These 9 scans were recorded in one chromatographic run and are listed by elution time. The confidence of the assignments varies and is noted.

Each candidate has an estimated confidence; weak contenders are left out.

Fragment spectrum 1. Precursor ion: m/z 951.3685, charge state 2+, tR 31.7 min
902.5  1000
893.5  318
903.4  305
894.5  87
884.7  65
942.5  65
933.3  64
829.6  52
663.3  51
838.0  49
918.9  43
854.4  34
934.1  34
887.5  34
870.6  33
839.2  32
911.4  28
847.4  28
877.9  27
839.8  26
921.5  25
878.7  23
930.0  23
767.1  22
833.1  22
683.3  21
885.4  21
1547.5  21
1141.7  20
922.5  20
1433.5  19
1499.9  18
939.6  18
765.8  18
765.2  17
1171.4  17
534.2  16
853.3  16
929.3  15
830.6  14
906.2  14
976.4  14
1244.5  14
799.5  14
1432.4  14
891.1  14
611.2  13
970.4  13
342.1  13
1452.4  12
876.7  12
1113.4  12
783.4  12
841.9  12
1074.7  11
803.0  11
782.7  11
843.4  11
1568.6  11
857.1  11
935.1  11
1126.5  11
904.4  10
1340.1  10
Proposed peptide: unidentified

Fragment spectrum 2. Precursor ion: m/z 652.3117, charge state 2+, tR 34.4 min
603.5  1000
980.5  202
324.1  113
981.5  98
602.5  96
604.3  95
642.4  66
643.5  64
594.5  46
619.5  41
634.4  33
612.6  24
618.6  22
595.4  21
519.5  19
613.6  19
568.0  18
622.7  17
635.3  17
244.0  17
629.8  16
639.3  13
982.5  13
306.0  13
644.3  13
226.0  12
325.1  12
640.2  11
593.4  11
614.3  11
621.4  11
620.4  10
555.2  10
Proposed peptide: RS(ph)PPPSPTTQR - possible, 55%
Peak labels:
ion	m/z
b2-98	226.0
b2	324.1
y5	602.5
parent-98^2+	603.5
y9	980.5
y9 isotope	981.5

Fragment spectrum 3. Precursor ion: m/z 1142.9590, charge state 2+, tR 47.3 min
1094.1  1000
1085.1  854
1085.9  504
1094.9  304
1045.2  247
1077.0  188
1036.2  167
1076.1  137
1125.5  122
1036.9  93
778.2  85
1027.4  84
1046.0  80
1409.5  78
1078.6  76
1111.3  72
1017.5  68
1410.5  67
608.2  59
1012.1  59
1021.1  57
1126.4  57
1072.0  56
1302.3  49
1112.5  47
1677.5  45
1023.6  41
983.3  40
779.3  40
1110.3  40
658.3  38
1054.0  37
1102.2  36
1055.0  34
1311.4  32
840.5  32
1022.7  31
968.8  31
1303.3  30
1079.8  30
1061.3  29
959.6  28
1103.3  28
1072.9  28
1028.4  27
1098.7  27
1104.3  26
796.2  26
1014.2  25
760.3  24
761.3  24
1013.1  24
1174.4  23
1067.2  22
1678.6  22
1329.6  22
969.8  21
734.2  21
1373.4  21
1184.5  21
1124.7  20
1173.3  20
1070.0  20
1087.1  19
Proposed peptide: NHPGSDTS(ph)PEAEASS(ph)GGGGVALK - possible, 55%; alternatively NHPGSDTS(ph)PEAEAS(ph)SGGGGVALK - unlikely, 35%
Peak labels, taking the likeliest candidate:
ion	m/z
b6	608.2
y8	658.3
b8-98	778.2
b8-98 isotope	779.3
y11	983.3
y21^2+	1017.5
y22-98^2+	1036.9
y22-18^2+	1077.0
parent-98^2+	1094.1
b10	1102.2
b10 isotope	1103.3
b11	1173.3
b12	1302.3
b12 isotope	1303.3
b13	1373.4
y15	1409.5
y15 isotope	1410.5
y17	1677.5
y17 isotope	1678.6

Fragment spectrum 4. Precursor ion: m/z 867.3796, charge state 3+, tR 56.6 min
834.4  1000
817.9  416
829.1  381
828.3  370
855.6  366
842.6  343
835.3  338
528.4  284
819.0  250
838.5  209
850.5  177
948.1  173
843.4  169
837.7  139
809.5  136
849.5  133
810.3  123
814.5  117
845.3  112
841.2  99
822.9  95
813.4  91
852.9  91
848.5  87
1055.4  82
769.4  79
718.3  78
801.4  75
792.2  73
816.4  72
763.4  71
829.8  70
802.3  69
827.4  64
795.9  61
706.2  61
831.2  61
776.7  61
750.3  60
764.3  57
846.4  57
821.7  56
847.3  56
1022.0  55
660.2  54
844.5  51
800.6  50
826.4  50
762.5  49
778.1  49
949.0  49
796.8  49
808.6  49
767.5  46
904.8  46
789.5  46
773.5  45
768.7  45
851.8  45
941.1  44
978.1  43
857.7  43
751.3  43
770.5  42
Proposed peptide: LQSTEFS(ph)PSGSEAGSPGLQNGEGQR - unlikely, 25%; alternatively LQSTEFSPSGSEAGS(ph)PGLQNGEGQR - unlikely, 20%; alternatively LQSTEFSPSGS(ph)EAGSPGLQNGEGQR - unlikely, 10%; alternatively LQSTEFSPS(ph)GSEAGSPGLQNGEGQR - unlikely, 5%
Peak labels, taking the likeliest candidate:
ion	m/z
y10^2+ or y5-18	528.4
y6	660.2
b6	706.2
parent-98^3+	834.4
a7	845.3
b17^2+	850.5
y19^2+	948.1
y10	1055.4

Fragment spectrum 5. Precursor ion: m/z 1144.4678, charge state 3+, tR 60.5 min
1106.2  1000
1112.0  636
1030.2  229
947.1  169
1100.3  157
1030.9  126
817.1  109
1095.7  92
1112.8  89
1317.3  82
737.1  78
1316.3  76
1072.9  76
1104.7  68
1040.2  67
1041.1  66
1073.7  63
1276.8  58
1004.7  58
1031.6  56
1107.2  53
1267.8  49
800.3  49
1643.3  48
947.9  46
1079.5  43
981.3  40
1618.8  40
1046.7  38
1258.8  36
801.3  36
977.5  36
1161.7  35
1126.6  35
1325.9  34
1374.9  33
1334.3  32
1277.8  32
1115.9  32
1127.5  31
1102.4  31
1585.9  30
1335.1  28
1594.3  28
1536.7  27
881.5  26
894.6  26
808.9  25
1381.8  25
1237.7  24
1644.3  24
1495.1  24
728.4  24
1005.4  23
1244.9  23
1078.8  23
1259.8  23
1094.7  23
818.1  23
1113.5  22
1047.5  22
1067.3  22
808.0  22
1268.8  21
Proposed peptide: VPTEEEDGS(ph)SLEADMEC(cam)PNQRPTESSDVDK - possible, 40%; alternatively VPTEEEDGSS(ph)LEADMEC(cam)PNQRPTESSDVDK - unlikely, 35%; alternatively VPT(ph)EEEDGSSLEADMEC(cam)PNQRPTESSDVDK - unlikely, 10%
Peak labels, taking the likeliest candidate:
ion	m/z
b7	800.3
y14^2+	817.1
y15^2+	881.5
y16^2+	947.1
y9	977.5
y18-18^2+	1030.9
y19-18^2+	1095.7
y19^2+	1104.7
parent-98^3+	1112.0
b11-98	1126.6
b11-98 isotope	1127.5
b29-98^2+	1594.3
b29^2+	1643.3

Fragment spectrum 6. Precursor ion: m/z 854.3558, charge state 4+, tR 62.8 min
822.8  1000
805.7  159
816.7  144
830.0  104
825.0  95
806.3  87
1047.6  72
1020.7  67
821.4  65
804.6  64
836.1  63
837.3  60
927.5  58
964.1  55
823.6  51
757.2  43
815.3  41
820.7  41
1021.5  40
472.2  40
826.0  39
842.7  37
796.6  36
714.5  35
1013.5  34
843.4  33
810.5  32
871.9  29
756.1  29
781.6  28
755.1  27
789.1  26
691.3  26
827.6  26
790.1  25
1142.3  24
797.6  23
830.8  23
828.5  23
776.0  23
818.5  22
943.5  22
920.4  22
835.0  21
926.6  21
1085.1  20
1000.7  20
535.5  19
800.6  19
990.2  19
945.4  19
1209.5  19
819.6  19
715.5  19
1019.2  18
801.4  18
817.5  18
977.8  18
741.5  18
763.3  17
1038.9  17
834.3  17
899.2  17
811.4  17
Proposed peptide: GSAESPDEGITTTEGEGEC(cam)EQT(ph)PEELEPVEK - likely, 75%
Peak labels:
ion	m/z
y4	472.2
y6	714.5
y6 isotope	715.5
parent-98^4+	830.0
y7	843.4
y15^2+	927.5
y18^2+	1085.1

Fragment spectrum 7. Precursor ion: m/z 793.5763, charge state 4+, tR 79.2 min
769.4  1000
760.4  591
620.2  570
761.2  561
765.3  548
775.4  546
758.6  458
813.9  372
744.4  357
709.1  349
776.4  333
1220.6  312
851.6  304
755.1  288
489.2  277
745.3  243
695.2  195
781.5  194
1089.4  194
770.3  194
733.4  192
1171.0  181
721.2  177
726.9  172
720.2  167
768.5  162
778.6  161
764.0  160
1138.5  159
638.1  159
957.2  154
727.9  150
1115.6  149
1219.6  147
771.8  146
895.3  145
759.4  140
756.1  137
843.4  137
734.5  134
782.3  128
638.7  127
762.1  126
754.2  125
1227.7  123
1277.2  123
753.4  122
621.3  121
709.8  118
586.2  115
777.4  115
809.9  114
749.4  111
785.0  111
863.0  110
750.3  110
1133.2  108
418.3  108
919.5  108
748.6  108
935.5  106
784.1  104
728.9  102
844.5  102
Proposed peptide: ELDDIS(ph)LT(ph)PDPEPTHEDPNYLMANER - likely, 75%; alternatively ELDDISLT(ph)PDPEPTHEDPNY(ph)LMANER - unlikely, 5%
Peak labels, taking the likeliest candidate:
ion	m/z
y3	418.3
y4	489.2
b5	586.2
y5	620.2
y5 isotope	621.3
y18^3+	709.1
y6	733.4
b6	753.4
parent-98^4+	769.4
y16^2+	957.2
b19-98^2+ or y9-18	1089.4
b19^2+	1138.5
b20-98^2+	1171.0
b21-98^2+	1227.7

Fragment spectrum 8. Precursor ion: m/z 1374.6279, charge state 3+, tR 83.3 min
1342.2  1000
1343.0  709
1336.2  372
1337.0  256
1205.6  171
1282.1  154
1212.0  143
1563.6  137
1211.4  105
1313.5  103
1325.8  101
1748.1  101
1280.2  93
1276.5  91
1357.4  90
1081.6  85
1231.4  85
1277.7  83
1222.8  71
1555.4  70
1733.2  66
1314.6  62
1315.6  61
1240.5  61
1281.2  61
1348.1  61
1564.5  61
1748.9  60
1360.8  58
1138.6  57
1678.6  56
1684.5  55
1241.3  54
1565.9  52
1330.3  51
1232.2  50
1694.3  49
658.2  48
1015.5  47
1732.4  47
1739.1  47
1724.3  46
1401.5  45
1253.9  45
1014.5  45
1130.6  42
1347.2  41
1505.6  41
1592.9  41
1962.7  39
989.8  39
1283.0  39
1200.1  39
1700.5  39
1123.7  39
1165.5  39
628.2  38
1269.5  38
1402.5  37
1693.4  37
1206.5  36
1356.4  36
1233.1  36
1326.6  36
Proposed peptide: (pyro)-QS(ph)PDHPTLGASVLHITENGPTEVDYSPSDIQDSSLSHK - likely, 70%; alternatively (pyro)-QSPDHPTLGAS(ph)VLHITENGPTEVDYSPSDIQDSSLSHK - unlikely, 10%
Peak labels, taking the likeliest candidate:
ion	m/z
b5	628.2
y6	658.2
y9	1014.5
y20^2+	1081.6
y21^2+	1138.6
y34-18^3+ or y34-17^3+	1205.6
y34^3+	1211.4
b23^2+	1222.8
b24-98^2+	1231.4
y23^2+	1253.9
b24^2+	1280.2
y36^3+	1282.1
y12	1313.5
y12 isotope	1314.6
parent-98^3+	1342.2
b26-98^2+	1356.4
b29-98^2+	1505.6
y14	1563.6
y14 isotope	1564.5
y15	1678.6
y33^2+	1748.1

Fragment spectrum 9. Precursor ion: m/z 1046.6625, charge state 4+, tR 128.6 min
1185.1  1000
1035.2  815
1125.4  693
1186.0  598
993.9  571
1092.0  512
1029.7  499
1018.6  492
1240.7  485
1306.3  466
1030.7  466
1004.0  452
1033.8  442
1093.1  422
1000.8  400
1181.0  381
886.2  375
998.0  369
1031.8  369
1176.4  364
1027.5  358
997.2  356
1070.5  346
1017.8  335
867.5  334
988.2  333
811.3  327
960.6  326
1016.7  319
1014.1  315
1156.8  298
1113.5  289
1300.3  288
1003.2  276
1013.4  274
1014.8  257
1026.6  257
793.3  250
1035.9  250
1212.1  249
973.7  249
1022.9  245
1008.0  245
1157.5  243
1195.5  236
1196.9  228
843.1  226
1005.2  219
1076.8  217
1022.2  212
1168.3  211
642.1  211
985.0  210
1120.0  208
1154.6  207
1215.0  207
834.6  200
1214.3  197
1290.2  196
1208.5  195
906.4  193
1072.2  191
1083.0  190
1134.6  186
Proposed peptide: FTGYQTIQQQSSSETEGEGGNTADAS(ph)S(ph)EEEGDRVEDGK - unlikely, 15%; alternatively FTGYQTIQQQSSSETEGEGGNT(ph)ADAS(ph)SEEEGDRVEDGK - unlikely, 10%; alternatively FTGYQTIQQQSSSETEGEGGNT(ph)ADASS(ph)EEEGDRVEDGK - unlikely, 10%; alternatively FTGYQTIQQQSS(ph)SETEGEGGNTADAS(ph)SEEEGDRVEDGK - unlikely, 5%
Peak labels, taking the likeliest candidate:
ion	m/z
b7-18 or b14^2+	793.3
b7	811.3
y14^2+ or y24-98^3+	834.6
y28^3+	997.2
y20^2+	1092.0
y31^3+	1125.4
y22^2+	1185.1
b10	1195.5
y24^2+	1300.3

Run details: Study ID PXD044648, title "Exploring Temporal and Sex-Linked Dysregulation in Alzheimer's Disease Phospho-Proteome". Species: Mus musculus. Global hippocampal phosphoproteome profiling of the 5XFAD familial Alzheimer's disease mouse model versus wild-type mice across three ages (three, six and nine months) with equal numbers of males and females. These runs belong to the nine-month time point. Digestion enzyme: trypsin. The spectra come from LTQ Orbitrap Elite, and fragmentation was by CID. Fragment tolerance: 0.5 m/z.